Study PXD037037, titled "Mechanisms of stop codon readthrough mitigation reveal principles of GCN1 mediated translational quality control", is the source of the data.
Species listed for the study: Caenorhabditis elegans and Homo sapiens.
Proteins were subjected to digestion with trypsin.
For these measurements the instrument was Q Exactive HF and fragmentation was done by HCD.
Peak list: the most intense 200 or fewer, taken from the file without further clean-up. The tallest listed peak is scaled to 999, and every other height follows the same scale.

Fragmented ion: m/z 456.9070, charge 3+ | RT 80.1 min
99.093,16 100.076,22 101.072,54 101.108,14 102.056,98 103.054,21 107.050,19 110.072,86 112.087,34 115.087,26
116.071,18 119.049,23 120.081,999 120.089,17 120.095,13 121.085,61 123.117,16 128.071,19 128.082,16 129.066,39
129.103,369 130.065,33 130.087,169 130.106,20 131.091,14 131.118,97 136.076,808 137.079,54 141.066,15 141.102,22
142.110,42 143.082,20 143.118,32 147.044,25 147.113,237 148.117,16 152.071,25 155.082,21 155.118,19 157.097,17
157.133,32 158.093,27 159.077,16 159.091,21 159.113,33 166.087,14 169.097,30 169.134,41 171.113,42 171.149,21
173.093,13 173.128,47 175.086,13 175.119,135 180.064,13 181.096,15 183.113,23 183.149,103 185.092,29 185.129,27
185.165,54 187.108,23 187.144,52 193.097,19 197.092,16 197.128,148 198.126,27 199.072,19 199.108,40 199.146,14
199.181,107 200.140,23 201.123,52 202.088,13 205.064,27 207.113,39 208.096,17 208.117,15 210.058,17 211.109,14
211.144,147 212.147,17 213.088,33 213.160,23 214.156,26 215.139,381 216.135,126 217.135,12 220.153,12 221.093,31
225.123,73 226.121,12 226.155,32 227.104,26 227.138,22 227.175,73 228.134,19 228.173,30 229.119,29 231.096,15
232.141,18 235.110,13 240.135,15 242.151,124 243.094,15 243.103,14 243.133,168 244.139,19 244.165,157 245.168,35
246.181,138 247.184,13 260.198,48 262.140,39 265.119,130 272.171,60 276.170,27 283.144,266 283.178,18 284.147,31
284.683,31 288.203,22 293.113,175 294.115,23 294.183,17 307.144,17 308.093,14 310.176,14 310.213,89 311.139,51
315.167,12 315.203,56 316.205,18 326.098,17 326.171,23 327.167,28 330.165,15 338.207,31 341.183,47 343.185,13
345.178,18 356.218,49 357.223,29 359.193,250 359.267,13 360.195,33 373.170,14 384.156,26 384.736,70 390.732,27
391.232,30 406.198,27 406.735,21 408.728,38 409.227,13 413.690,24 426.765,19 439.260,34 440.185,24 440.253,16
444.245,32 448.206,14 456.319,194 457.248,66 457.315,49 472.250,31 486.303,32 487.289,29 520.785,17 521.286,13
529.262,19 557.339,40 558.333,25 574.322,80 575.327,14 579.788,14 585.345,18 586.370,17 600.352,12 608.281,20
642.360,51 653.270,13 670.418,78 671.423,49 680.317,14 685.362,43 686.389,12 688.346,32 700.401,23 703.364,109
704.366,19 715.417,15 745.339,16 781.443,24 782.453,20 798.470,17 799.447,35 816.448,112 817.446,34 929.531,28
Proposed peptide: FYEILESKPDK, probability 99%
Modifications: none; Theoretical neutral mass: 1367.6973 Da; Precursor mass error: +1.4 ppm; Intensity explained: 41%; Bond coverage: 9 of 10; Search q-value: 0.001; Protein: Nucleoporin Nup54 alpha-helical domain-containing protein (npp-1, Q9U3B9)
What each peak is: 147.113 (y1), 262.140 (y2), 359.193 (y3), 487.289 (y4), 574.322 (y5), 703.364 (y6), 816.448 (y7), 408.728 (y7 2+), 929.531 (y8), 311.139 (b2), 440.185 (b3), 129.103 (y1-H2O), 130.087 (y1-NH3), 341.183 (y3-H2O), 520.785 (y9-H2O 2+), 283.144 (a2), 327.167 (int. ESK-H2O), 330.165 (int. LES), 338.207 (int. EIL-H2O), 345.178 (int. ESK), 356.218 (int. EIL), 406.198 (int. YEI), 101.108 (K immonium), 102.056 (E immonium), 120.081 (F immonium), 136.076 (Y immonium), 121.085 (F immonium 13C), 130.106 (y1-H2O 13C), 131.091 (y1-NH3 13C), 137.079 (Y immonium 13C), 148.117 (y1 13C), 284.147 (a2 13C), 360.195 (y3 13C), 409.227 (y7 2+ 13C), 521.286 (y9-H2O 2+ 13C), 575.327 (y5 13C), 704.366 (y6 13C), 817.446 (y7 13C)